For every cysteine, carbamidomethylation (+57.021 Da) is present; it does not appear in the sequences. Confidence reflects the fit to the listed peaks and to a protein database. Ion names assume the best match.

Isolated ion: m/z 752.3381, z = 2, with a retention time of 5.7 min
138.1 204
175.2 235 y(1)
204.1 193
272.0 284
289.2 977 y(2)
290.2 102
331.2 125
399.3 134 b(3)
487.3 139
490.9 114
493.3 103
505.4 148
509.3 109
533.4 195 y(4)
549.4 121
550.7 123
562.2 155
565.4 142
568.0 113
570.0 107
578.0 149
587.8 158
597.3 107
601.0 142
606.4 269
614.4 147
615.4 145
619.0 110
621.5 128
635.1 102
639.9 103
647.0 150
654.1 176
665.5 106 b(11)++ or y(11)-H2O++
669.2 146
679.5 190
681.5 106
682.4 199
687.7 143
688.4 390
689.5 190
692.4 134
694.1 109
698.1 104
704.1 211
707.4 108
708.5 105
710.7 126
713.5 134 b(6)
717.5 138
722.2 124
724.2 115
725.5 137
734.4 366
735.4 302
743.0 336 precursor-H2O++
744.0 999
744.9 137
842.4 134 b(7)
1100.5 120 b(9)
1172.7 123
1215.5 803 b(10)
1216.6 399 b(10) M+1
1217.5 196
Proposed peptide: RLEGQEEEEDNR (0.99)
Mods: none | Monoisotopic mass: 1502.6597 Da | Error: +1.3 ppm | Explained intensity: 28% | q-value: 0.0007 | Protein match: Chromogranin-A (CHGA, P10645) | Order taken from the database: R1-E3, G4-E6

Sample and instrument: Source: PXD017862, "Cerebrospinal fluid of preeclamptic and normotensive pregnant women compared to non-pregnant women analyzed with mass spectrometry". The sample was sourced from Homo sapiens. Sample details: material: cerebrospinal fluid. Enzymatic digestion was performed using trypsin. Instrument: Orbitrap Fusion Lumos (fragmentation by HCD). Fragment masses are of low resolution, good to about 0.5 m/z.